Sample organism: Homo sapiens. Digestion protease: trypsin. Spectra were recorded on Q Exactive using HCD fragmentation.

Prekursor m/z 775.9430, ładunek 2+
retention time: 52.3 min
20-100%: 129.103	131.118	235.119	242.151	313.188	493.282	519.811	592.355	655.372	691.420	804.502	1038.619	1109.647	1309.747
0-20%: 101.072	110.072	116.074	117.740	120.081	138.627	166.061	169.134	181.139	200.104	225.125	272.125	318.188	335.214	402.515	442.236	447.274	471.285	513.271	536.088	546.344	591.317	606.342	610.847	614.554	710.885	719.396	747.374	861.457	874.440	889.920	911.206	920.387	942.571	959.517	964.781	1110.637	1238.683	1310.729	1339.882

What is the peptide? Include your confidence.
#1 LQAEAPHIVVGTPGR[Label:13C(6)] (99%)

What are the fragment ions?
1038.619 [y10] | 242.151 [b2] | 1309.747 [y13] | 691.420 [y7] | 1109.647 [y11] | 592.355 [y6] | 804.502 [y8] | 493.282 [y5] | 655.372 [y13++] | 235.119 [int PH] | 519.811 [y10++] | 313.188 [b3] | 110.072 [H immonium] | 335.214 [y3] | 225.125 [b2-NH3] | 272.125 [int AEA] | 471.285 [y9++] | 181.139 [y1] | 710.885 [y14-NH3++] | 447.274 [int PHIV] | 1238.683 [y12] | 747.374 [b7] | 318.188 [y3-NH3] | 442.236 [b4] | 200.104 [int QA] | 610.847 [y12-H2O++] | 719.396 [y14++] | 546.344 [int PHIVV] | 513.271 [b5] | 959.517 [b9] | 101.072 [Q immonium]